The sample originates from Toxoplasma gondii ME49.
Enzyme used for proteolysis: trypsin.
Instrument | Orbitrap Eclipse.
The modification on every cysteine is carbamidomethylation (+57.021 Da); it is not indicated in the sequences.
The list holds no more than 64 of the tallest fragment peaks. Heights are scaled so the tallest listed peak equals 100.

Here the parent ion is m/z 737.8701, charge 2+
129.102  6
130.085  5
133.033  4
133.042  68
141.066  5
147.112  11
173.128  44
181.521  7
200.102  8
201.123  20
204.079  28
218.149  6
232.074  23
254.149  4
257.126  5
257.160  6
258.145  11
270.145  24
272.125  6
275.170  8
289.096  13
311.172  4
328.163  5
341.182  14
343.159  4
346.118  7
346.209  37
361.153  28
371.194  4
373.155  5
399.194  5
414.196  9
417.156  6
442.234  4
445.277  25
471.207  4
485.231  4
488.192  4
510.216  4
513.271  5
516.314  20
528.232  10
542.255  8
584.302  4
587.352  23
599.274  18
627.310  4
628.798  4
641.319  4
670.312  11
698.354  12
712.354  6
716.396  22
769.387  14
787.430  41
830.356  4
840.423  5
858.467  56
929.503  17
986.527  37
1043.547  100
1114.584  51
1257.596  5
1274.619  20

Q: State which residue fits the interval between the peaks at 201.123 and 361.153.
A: Between the peaks lies a gap of 160.030, matching cysteine (C) with carbamidomethylation, for which the residue mass is 160.031.

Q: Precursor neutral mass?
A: Take the m/z, subtract 1.00728, multiply what remains by 2, and you get 1473.726 Da.

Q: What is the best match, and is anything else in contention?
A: SLCAGGAAAEAAVAQK - 99%

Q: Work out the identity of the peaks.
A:
y1: 147.112
y2: 275.170
y3: 346.209
y4: 445.277
y5: 516.314
y6: 587.352
y7: 716.396
y8: 787.430
y9: 858.467
y10: 929.503
y11: 986.527
y12: 1043.547
y13: 1114.584
y14: 1274.619
b2: 201.123
b3: 361.153
y1-H2O: 129.102
y1-NH3: 130.085
y2-H2O: 257.160
y2-NH3: 258.145
y12-H2O^2: 513.271
y14-NH3: 1257.596
b5-H2O: 471.207
a2: 173.128
int. AQ: 200.102
int. CA-CO: 204.079
int. CA: 232.074
int. AGGA: 257.126
int. AAE: 272.125
int. CAG: 289.096
int. AAAE: 343.159
int. CAGG: 346.118
int. EAAV: 371.194
Imm-C(cam): 133.042

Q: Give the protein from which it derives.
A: Cytosolic Fe-S cluster assembly factor NUBP1 homolog (TGME49_280730, A0A125YQ56), residues 133 to 148.

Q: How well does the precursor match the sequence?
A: The calculated m/z comes out at 737.8696, for an error of +0.7 ppm.